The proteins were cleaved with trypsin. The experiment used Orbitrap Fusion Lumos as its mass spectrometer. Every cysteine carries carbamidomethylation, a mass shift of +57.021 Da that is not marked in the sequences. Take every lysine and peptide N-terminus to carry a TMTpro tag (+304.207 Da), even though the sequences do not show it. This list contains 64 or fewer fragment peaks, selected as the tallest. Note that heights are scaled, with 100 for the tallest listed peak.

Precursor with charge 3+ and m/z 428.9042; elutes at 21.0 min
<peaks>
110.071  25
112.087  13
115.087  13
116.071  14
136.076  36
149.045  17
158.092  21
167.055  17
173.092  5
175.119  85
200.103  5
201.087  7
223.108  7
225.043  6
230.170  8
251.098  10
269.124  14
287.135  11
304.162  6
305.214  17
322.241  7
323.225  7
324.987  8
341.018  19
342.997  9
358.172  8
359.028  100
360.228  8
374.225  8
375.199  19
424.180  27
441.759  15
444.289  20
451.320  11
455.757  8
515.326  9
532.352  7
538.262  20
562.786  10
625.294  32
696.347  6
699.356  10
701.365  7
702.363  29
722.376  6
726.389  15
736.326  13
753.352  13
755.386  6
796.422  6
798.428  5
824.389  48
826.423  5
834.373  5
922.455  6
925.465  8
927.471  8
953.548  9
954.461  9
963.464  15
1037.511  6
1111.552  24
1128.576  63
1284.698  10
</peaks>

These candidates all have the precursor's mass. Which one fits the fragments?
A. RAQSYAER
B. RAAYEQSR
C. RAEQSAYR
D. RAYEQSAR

RAQSYAER, listed as A. Tally of matched b and y ions: 10 for A, 4 for B, 4 for C and 4 for D.

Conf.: 0.99
Interpreted peaks:
- immonium R-NH3, 112.087
- immonium Y, 136.076
- y1-NH3, 158.092
- y1, 175.119
- y2-NH3, 287.135
- y2, 304.162
- cleaved tag, 305.214
- y3-NH3, 358.172
- b4²⁺, 374.225
- y3, 375.199
- b5²⁺, 455.757
- b2-NH3, 515.326
- b2, 532.352
- y4, 538.262
- y5, 625.294
- y6-NH3, 736.326
- y6, 753.352
- y7, 824.389
- prec, 1284.698